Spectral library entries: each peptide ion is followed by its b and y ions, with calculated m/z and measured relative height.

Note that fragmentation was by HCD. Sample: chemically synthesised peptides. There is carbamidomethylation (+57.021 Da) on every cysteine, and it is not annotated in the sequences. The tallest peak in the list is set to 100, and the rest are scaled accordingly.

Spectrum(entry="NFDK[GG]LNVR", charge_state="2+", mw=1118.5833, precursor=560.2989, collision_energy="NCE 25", MZ=[175.119, 262.119, 274.187, 372.230, 377.146, 388.230, 429.743, 501.314, 503.277, 619.283, 732.367, 743.452, 846.410, 858.479, 945.479, 1005.548], I=[17, 26, 8, 4, 5, 30, 10, 44, 84, 7, 7, 23, 6, 100, 6, 5], ion=["y1", "b2", "y2", "y5(2+)", "b3", "y3", "y6(2+)", "y4", "y7(2+)", "b4", "b5", "y5", "b6", "y6", "b7", "y7"])

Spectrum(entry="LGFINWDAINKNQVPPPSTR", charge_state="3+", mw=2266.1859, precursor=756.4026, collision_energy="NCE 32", MZ=[171.113, 175.119, 279.156, 318.181, 327.682, 431.265, 460.251, 498.267, 545.308, 557.304, 619.336, 654.357, 693.862, 711.397, 753.425, 757.891, 768.910, 807.425, 861.950, 881.484, 917.452, 918.971, 975.513, 995.527, 996.521, 1030.536, 1077.558, 1237.665, 1514.775], I=[3, 4, 5, 16, 17, 2, 7, 2, 1, 12, 2, 100, 1, 2, 8, 2, 4, 2, 4, 4, 1, 6, 2, 6, 4, 2, 2, 3, 1], ion=["b2", "y1", "y5(2+)", "b3", "y6(2+)", "b4", "y4", "y9(2+)", "b5", "y5", "y11(2+)", "y6", "b12(2+)", "y13(2+)", "y7", "b13(2+)", "y14(2+)", "b14(2+)", "y15(2+)", "y8", "b8", "y16(2+)", "y17(2+)", "y9", "b18(2+)", "b9", "y19(2+)", "y11", "b13"])

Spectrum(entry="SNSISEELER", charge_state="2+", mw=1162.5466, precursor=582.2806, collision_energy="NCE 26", MZ=[175.119, 202.082, 289.114, 304.162, 402.198, 417.246, 481.743, 546.288, 675.331, 762.363, 875.447, 962.479], I=[3, 31, 19, 4, 4, 5, 1, 8, 13, 100, 21, 40], ion=["y1", "b2", "b3", "y2", "b4", "y3", "y8(2+)", "y4", "y5", "y6", "y7", "y8"])

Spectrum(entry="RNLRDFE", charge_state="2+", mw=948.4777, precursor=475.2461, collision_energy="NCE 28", MZ=[148.060, 270.672, 295.129, 328.185, 384.235, 401.720, 679.341, 793.384], I=[8, 6, 5, 100, 2, 10, 3, 7], ion=["y1", "b4(2+)", "y2", "b5(2+)", "b3", "b6(2+)", "y5", "y6"])

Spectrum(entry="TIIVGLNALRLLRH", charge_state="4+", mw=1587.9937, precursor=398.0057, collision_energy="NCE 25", MZ=[156.077, 215.139, 293.528, 328.223, 331.542, 404.269, 421.267, 425.262, 427.292, 439.788, 458.961, 484.313, 496.809, 538.346, 553.351, 581.862, 582.877, 631.396, 687.938], I=[7, 17, 3, 5, 3, 9, 3, 3, 3, 21, 3, 8, 55, 2, 7, 100, 13, 33, 2], ion=["y1", "b2", "y7(3+)", "b3", "y8(3+)", "y6(2+)", "y11(3+)", "y3", "b4", "y7(2+)", "y12(3+)", "b5", "y8(2+)", "y4", "y9(2+)", "y10(2+)", "b11(2+)", "y11(2+)", "y12(2+)"])

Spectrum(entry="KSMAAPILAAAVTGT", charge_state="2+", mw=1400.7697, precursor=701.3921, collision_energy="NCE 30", MZ=[120.066, 177.087, 216.134, 278.135, 347.175, 377.203, 406.739, 418.212, 442.257, 448.240, 477.776, 489.249, 513.294, 519.277, 562.828, 586.302, 590.314, 613.352, 699.386, 812.470, 883.507, 913.535, 954.544, 1025.581, 1124.650, 1225.697], I=[7, 8, 2, 20, 2, 5, 20, 11, 99, 2, 100, 31, 33, 1, 3, 2, 2, 14, 13, 20, 23, 2, 21, 49, 23, 3], ion=["y1", "y2", "b2", "y3", "b3", "y4", "b8(2+)", "b4", "b9(2+)", "y5", "b10(2+)", "b5", "b11(2+)", "y6", "b12(2+)", "b6", "y7", "b13(2+)", "b7", "b8", "b9", "y10", "b10", "b11", "b12", "b13"])